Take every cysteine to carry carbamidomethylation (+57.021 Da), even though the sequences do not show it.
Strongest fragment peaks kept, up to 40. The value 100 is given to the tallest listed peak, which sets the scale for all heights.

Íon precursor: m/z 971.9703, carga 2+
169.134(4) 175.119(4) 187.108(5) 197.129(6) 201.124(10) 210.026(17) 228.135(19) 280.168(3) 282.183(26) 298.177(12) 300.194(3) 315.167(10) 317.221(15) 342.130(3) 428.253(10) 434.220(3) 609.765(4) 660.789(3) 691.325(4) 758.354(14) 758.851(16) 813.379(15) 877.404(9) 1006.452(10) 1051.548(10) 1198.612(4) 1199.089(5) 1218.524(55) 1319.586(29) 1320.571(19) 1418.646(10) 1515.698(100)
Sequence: LSVQPVTPDEWQEVCR
ID confidence: 0.99
Mods: only the fixed ones | Monoisotopic mass: 1941.9255 Da | Precursor error: +0.3 ppm | Explained intensity: 84% | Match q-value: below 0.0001 | Neutral mass: 1941.926 Da
Identified fragments:
169.134(4)(internal PV-CO) 175.119(4)(y1) 187.108(5)(internal SV) 197.129(6)(internal PV) 201.124(10)(b2) 210.026(17)(n/a) 228.135(19)(internal VQ) 280.168(3)(internal PVT-H2O) 282.183(26)(b3-H2O) 298.177(12)(internal PVT) 300.194(3)(b3) 315.167(10)(internal SVQ) 317.221(15)(n/a) 342.130(3)(internal PDE) 428.253(10)(b4) 434.220(3)(y3) 609.765(4)(y9^2) 660.789(3)(n/a) 691.325(4)(y5) 758.354(14)(y12^2) 758.851(16)(y12^2 iso1) 813.379(15)(y13-H2O^2) 877.404(9)(y6) 1006.452(10)(y7) 1051.548(10)(n/a) 1198.612(4)(n/a) 1199.089(5)(n/a) 1218.524(55)(y9) 1319.586(29)(y10) 1320.571(19)(n/a) 1418.646(10)(y11) 1515.698(100)(y12)

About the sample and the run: The digesting enzyme was trypsin. Data were collected on Q Exactive.